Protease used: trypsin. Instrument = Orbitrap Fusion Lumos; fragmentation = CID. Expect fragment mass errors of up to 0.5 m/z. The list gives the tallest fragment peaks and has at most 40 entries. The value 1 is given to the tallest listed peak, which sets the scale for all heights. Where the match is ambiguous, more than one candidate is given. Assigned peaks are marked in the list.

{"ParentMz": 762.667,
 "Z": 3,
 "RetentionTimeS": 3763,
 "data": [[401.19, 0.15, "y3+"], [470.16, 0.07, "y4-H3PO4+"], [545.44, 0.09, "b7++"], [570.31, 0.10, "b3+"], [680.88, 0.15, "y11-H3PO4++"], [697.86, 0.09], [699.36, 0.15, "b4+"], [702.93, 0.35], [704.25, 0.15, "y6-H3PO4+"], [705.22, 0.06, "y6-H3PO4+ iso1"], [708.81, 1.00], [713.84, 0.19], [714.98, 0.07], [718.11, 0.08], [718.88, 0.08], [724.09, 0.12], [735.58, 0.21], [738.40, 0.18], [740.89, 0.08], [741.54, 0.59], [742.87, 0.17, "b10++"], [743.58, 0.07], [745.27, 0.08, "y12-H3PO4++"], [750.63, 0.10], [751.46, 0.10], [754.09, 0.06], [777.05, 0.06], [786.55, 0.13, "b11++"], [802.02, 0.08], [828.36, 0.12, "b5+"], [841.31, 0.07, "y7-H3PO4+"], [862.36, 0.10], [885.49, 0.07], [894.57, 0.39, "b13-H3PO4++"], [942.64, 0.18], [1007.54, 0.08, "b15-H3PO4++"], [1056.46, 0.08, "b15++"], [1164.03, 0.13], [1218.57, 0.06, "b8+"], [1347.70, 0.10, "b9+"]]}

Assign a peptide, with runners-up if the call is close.
[TMT6plex]-NLLEENFEEHSM[Oxidation]S[Phospho]PER (prob. 98%)

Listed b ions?
b3, b4, b5, b7, b8, b9, b10, b11 and b15.

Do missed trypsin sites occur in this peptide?
Count: 0.

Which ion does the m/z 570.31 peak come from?
The signal at m/z 570.31 is annotated b3+: the first 3 residues (NLL), charge 1+.